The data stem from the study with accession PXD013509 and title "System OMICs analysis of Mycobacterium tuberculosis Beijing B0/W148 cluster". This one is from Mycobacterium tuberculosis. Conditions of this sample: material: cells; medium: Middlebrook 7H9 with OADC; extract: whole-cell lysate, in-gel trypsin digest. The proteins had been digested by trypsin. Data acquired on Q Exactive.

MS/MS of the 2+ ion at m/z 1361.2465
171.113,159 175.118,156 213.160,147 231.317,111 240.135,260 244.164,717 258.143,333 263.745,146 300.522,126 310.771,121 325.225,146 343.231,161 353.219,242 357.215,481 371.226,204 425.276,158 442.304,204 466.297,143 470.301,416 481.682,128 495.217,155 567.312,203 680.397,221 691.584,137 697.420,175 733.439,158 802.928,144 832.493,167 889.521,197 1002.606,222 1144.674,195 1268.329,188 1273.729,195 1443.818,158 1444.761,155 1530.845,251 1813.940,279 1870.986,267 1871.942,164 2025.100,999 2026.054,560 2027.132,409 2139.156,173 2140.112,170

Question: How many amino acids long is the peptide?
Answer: 28 residues.

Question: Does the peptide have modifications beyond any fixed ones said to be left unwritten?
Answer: No modifications to list.

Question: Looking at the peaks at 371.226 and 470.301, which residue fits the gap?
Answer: A gap of 99.075 fits valine (V), residue mass 99.068.

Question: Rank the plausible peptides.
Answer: IGSLVINPGGPGESGIEAALGVFQTLPK
ID confidence: firm

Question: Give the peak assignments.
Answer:
| m/z | ion |
|---|---|
| 171.11 | b2 |
| 213.16 | internal LV |
| 240.14 | b3-H2O |
| 244.16 | y2 |
| 258.14 | b3 |
| 353.22 | b4-H2O |
| 357.22 | internal GSLV |
| 371.23 | b4 |
| 442.30 | a5 |
| 470.30 | b5 |
| 495.22 | internal PGGPGE |
| 680.40 | b7-NH3 |
| 697.42 | b7 |
| 733.44 | y6 |
| 832.49 | y7 |
| 889.52 | y8 |
| 1002.61 | y9 |
| 1144.67 | y11 |
| 1273.73 | y12 |
| 1443.82 | y14 |
| 1530.85 | y15 |
| 1813.94 | y18 |
| 1870.99 | y19 |
| 2025.10 | y21 |

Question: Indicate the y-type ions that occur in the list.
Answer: y2, y6, y7, y8, y9, y11, y12, y14, y15, y18, y19 and y21.

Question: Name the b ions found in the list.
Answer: b2, b3, b4, b5 and b7.